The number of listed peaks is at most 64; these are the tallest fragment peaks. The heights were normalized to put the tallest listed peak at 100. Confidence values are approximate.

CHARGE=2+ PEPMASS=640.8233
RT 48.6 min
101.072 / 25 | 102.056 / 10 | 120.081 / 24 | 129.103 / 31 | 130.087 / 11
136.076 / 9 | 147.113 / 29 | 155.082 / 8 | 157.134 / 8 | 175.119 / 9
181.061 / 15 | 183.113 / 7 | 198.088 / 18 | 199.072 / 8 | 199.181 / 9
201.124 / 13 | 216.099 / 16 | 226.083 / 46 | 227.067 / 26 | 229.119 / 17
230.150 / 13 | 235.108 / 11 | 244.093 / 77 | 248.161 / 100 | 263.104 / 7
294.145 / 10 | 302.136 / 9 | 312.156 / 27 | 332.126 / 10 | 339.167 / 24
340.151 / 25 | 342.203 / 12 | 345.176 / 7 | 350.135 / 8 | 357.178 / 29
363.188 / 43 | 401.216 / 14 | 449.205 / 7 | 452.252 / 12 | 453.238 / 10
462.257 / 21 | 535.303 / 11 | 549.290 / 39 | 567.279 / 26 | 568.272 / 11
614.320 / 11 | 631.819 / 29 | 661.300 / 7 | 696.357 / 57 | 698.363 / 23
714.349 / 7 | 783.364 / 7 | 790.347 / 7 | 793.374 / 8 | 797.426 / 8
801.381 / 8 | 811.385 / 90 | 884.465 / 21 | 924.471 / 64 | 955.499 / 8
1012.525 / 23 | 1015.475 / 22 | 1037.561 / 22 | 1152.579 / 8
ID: QDILDFSVDTK (confident)
Mods: none
Chemical formula: C56H89N13O21
Monoisotopic mass: 1279.6296 Da
Protein: Translation initiation factor eIF2B subunit alpha (FUG_LOCUS18804, A0A2H3GVL6)
Protein positions: 279-289
Species: Gibberella zeae
Precursor neutral mass: 1279.632 Da
Residues the ladder does not order: none
Fragment assignments: 101.072 -> a1, 120.081 -> F immonium, 129.103 -> y1-H2O, 130.087 -> y1-NH3, 147.113 -> y1, 201.124 -> DI-CO internal, 216.099 -> a2, 226.083 -> b2-H2O, 227.067 -> b2-NH3, 229.119 -> DI internal, 230.150 -> y2-H2O, 235.108 -> FS internal, 244.093 -> b2, 248.161 -> y2, 263.104 -> DF internal, 302.136 -> SVD internal, 332.126 -> DFS-H2O internal, 339.167 -> b3-H2O, 340.151 -> b3-NH3, 342.203 -> DIL internal, 345.176 -> y3-H2O, 350.135 -> DFS internal, 357.178 -> b3, 363.188 -> y3, 449.205 -> DFSV internal, 452.252 -> b4-H2O, 453.238 -> b4-NH3, 462.257 -> y4, 549.290 -> y5, 567.279 -> b5-H2O, 631.819 -> p-H2O²⁺, 696.357 -> y6, 714.349 -> b6-H2O, 793.374 -> y7-H2O, 801.381 -> b7-H2O, 811.385 -> y7, 924.471 -> y8, 1015.475 -> b9-H2O, 1037.561 -> y9, 1152.579 -> y10
Probably mixed in: VGLGASVYGFVGR, charge 2, m/z 641.35; its peaks: 175.119 -> y1, 535.303 -> y5, 698.363 -> y6, 884.465 -> y8, 955.499 -> y9, 1012.525 -> y10

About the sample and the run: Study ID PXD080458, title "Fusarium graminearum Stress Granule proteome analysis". The analysed material came from Fusarium graminearum. The sample: extract: stress granule-enriched fraction. The protein sample was treated with trypsin for digestion. Data were collected on Q Exactive.